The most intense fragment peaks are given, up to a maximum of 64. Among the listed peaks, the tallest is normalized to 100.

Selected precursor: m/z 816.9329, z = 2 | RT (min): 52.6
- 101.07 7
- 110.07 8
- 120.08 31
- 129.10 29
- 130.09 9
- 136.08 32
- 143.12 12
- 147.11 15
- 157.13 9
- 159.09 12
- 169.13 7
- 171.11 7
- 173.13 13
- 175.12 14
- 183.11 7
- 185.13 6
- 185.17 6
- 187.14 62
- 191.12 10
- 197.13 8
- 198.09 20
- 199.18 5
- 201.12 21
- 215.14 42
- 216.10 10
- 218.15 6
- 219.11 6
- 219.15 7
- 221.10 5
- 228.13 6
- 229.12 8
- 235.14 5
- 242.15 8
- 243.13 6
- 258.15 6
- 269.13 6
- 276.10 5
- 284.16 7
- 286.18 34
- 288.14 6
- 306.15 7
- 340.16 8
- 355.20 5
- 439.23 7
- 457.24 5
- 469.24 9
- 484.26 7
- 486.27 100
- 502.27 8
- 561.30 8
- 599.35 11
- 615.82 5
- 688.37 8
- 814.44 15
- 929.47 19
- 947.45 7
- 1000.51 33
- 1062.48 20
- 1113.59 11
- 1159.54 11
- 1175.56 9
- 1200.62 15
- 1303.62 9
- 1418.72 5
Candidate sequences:
  TIAFSIADSQLPGNAK: near certain, 99%
Modified residues: none
Chemical formula: C72H117N19O24
Error: -0.4 ppm
Intensity explained: 68%
Backbone bonds with an ion: 11 of 15
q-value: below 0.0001
Neutral mass: 1631.851 Da
Ions assigned: 486.27 [y5], 187.14 [a2], 215.14 [b2], 286.18 [b3], 1000.51 [y10], 120.08 [immonium F], 129.10 [y1-H2O], 201.12 [y2-NH3], 198.09 [internal-SQ-H2O], 929.47 [y9], 147.11 [y1], 814.44 [y8], 1200.62 [y12], 599.35 [y6], 1113.59 [y11], 216.10 [internal-SQ], 191.12 [internal-AF-CO], 157.13 [internal-IA-CO], 469.24 [y5-NH3], 130.09 [y1-NH3], 340.16 [internal-PGNA], 197.13 [b2-H2O], 242.15 [internal-QL], 502.27 [b5-H2O], 306.15 [internal-AFS], 101.07 [immonium Q], 185.13 [internal-IA], 288.14 [internal-AFS-H2O], 219.11 [internal-AF], 269.13 [internal-PGN], 218.15 [y2], 1418.72 [y14]

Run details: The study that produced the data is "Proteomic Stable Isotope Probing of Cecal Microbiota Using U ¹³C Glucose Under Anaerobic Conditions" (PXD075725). Recorded for this sample: organism: mouse cecal microbiota; treatment: 100% U-13C glucose labelling; medium: deoxygenated M9 medium with 0.3 g/L sodium thioglycolate; setting: anaerobic incubation. Protease: trypsin. Instrument = Orbitrap Fusion Lumos; fragmentation = HCD.